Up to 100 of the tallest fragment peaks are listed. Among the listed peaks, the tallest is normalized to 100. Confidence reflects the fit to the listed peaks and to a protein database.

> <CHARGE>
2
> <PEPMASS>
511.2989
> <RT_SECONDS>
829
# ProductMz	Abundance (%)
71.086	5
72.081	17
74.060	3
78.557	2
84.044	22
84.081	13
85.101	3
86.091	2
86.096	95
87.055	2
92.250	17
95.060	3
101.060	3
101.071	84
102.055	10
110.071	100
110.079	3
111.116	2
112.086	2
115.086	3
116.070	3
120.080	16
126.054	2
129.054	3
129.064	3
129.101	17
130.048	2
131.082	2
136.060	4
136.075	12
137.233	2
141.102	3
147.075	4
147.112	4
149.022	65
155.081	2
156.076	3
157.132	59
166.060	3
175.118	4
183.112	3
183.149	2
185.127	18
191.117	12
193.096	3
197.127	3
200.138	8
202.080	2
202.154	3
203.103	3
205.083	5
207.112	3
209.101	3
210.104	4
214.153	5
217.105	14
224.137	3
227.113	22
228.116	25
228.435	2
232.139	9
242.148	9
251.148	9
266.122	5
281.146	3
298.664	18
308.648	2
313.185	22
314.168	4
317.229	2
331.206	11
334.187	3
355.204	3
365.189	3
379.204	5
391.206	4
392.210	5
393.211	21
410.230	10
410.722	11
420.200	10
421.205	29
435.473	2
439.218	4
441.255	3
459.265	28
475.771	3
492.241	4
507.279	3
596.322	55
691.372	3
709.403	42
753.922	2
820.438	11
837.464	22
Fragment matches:
ion	m/z
y1 +R	175.118
y2 +G	232.139
y3 +V	331.206
y4 +Q	459.265
y5 +H	596.322
y5++	298.664
y6 +L	709.403
y6++	355.204
y7 +Q	837.464
b2 +AL	185.127
b3 +Q	313.185
y4-H2O	441.255
y7-NH3	820.438
y7-NH3++	410.722
a2	157.132
internal LQ-CO	214.153
internal LQ	242.148
internal LH	251.148
internal HQ	266.122
internal HQV	365.189
internal QLH	379.204
Imm-V	72.081
Imm-Q-NH3	84.044
Imm-L/I	86.096
Imm-Q	101.071
Imm-H	110.071
Imm-R-NH3	112.086
Call: ALQLHQVGR
How sure: 0.99
Alternative assignments: none
Formula: C44H76N16O12; Theoretical neutral mass: 1020.5829 Da; Explained intensity: 60%; Cleavages seen: 7 of 8; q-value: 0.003; Termini: one end was not made by the enzyme; Order not fixed by the main ion series: A1-L2

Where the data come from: enzyme=trypsin. Fragmentation method: HCD.